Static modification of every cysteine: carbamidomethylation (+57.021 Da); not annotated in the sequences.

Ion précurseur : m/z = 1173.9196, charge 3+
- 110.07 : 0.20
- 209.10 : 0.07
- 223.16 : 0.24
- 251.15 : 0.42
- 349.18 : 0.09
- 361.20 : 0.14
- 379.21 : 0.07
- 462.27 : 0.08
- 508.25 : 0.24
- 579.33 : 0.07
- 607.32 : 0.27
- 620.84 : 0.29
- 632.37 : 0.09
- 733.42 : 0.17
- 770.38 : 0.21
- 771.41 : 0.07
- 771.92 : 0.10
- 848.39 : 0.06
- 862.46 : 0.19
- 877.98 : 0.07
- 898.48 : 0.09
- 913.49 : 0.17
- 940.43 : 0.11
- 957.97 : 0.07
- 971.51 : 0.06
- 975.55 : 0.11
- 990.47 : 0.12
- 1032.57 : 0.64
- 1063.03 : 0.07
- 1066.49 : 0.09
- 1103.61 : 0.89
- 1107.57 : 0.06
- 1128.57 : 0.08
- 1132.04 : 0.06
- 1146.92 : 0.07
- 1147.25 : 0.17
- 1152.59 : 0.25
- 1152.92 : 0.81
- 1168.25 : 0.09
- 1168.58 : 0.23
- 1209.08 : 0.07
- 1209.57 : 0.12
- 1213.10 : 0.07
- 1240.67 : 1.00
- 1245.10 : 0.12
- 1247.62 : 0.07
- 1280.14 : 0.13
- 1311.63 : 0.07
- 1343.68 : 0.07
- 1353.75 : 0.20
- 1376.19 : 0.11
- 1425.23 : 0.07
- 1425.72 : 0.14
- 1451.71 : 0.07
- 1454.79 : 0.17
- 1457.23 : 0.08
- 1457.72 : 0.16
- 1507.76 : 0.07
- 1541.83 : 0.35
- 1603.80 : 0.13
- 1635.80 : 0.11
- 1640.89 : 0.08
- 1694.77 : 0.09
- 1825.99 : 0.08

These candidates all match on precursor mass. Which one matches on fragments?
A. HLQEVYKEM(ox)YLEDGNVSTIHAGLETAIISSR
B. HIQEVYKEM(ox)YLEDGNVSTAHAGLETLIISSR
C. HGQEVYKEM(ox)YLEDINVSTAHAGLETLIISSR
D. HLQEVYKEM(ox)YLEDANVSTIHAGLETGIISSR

Chosen: D (HLQEVYKEM(ox)YLEDANVSTIHAGLETGIISSR).

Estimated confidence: high
Interpreted peaks: 110.07 Imm-H; 209.10 internal HA; 223.16 a2; 251.15 b2; 349.18 y3; 361.20 b3-H2O; 379.21 b3; 462.27 y4; 508.25 b4; 579.33 a5; 607.32 b5; 620.84 y12++; 632.37 y6; 733.42 y7; 770.38 b6; 862.46 y8; 877.98 y17++; 898.48 b7; 913.49 y18++; 940.43 b15++; 975.55 y9; 1032.57 y10; 1103.61 y11; 1132.04 b19-NH3++; 1152.59 parent-CH4SO+++; 1152.92 parent-CH4SO+++ isotope; 1168.25 parent-NH3+++; 1168.58 parent-NH3+++ isotope; 1209.08 b20++; 1209.57 b20++ isotope; 1240.67 y12; 1311.63 y24++; 1353.75 y13; 1425.23 y26-CH4SO++; 1425.72 y26-CH4SO++ isotope; 1454.79 y14; 1457.23 y26++; 1457.72 y26++ isotope; 1541.83 y15; 1640.89 y16; 1694.77 b13; 1825.99 y18